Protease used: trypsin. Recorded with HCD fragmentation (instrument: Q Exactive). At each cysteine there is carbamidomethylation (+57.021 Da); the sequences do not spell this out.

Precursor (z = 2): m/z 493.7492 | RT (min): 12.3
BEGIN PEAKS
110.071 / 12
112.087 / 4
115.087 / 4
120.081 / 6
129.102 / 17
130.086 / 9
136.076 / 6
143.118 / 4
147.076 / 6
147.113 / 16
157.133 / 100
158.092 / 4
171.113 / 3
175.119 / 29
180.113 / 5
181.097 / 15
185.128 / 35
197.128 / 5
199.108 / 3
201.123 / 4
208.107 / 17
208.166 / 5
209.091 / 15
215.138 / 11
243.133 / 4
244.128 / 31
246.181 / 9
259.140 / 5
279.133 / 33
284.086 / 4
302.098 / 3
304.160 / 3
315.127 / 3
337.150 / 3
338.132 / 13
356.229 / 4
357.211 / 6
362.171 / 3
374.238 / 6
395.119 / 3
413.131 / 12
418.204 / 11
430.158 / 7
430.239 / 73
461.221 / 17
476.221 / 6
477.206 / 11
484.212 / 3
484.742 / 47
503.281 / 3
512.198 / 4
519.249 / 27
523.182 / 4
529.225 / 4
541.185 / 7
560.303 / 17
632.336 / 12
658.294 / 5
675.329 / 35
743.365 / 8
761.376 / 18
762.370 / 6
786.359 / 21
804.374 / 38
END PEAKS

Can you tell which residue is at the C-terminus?
Arginine (R).

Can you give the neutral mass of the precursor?
985.484 Da [(m/z − 1.00728) × 2].

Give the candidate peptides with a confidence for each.
QPELTNER [99%]

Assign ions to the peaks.
484.74 = precursor-H2O++, 175.12 = y1, 519.25 = y4, 761.38 = y6, 208.11 = b2-H2O, 209.09 = b2-NH3, 338.13 = b3-NH3, 632.34 = y5, 418.20 = y3, 743.37 = y6-H2O, 158.09 = y1-NH3, 112.09 = Imm-R-NH3, 337.15 = b3-H2O, 304.16 = y2

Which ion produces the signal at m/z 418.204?
m/z 418.204 = y3; the last 3 residues (NER), charge 1+.

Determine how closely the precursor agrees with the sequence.
Against the calculated m/z of 493.7487, the error is +1.0 ppm.